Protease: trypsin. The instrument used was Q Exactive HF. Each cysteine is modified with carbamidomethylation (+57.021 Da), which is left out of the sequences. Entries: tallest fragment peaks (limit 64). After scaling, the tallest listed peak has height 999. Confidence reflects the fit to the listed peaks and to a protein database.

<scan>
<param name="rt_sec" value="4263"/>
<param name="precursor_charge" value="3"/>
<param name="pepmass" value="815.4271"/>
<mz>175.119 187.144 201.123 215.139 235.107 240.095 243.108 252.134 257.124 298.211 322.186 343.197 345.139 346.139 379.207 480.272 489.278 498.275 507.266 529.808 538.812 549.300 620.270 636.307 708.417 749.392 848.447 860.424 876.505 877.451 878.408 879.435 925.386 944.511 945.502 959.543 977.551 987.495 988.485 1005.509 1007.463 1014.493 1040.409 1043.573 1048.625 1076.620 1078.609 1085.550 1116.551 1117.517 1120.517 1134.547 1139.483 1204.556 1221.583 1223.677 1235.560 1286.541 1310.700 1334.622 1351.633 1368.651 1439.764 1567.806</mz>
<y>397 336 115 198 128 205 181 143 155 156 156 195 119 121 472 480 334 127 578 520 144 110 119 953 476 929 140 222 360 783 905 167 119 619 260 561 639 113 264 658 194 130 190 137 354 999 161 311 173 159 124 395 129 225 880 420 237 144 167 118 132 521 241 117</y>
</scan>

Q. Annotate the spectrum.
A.
  175.119 y1
  322.186 y2
  379.207 y3
  507.266 y4
  636.307 y5
  749.392 y6
  877.451 y7
  1005.509 y8
  1134.547 y9
  1221.583 y10
  1368.651 y11
  243.108 b3
  498.275 b5
  708.417 b7
  876.505 b9
  977.551 b10
  489.278 b10^2+
  1076.620 b11
  538.812 b11^2+
  1223.677 b12
  1310.700 b13
  1439.764 b14
  1567.806 b15
  848.447 b16^2+
  860.424 y7-NH3
  987.495 y8-H2O
  988.485 y8-NH3
  1116.551 y9-H2O
  1117.517 y9-NH3
  1204.556 y10-NH3
  1351.633 y11-NH3
  480.272 b5-H2O
  959.543 b10-H2O
  529.808 b11-H2O^2+
  1048.625 a11
  201.123 int(TV)
  235.107 int(FS)
  257.124 int(QQ)
  345.139 int(SEQ)

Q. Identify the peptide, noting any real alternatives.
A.
* NGAVRPLPATVFSEQQIEQGFR - almost certain, 99%
Apparently also in the isolation window: AILVDLEPGTM[Oxidation]DSVR/2 at m/z 816.42, with b3 298.211, y8 878.408, y11 1235.560, y12 1334.622